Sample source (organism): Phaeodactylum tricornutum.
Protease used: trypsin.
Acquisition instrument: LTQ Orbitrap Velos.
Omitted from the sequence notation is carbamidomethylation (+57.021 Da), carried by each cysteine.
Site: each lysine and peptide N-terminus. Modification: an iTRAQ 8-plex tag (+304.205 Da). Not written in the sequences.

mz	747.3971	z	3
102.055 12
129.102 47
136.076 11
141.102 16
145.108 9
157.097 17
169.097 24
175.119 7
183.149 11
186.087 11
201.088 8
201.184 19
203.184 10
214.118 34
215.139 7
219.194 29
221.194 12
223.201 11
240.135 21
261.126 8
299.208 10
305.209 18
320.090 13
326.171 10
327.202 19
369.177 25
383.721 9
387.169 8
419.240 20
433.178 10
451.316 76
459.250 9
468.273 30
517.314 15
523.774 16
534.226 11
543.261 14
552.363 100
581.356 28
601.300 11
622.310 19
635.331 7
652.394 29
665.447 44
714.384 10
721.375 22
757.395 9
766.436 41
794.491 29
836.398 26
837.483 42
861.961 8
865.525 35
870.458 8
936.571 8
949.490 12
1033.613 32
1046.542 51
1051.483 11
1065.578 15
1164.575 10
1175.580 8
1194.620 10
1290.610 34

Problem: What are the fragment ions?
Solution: {"imm E": 102.055, "imm Y": 136.076, "y1": 175.119, "cleaved tag": 305.209, "PLD internal": 326.171, "y3": 459.250, "b1": 468.273, "y8^2+": 523.774, "b2": 581.356, "y4": 622.310, "b3": 652.394, "y5": 721.375, "b4": 766.436, "y6": 836.398, "b5": 837.483, "y7": 949.490, "y8": 1046.542, "b7": 1065.578, "y9": 1175.580, "b8": 1194.620, "y10": 1290.610}

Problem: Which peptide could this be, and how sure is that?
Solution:
* YIANAIDEPLDVYHFR, near certain

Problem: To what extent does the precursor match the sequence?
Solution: Against the calculated m/z of 747.3933, the error is +5.1 ppm.

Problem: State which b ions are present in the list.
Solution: b1, b2, b3, b4, b5, b7 and b8.

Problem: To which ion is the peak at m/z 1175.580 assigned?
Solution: The peak at m/z 1175.580 comes from y9, that is, the last 9 residues (EPLDVYHFR), charge 1+.

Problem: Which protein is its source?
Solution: Heat shock protein 90 (PTTT1_LOCUS43166, A0A8J9X8K3), residues 334 to 349.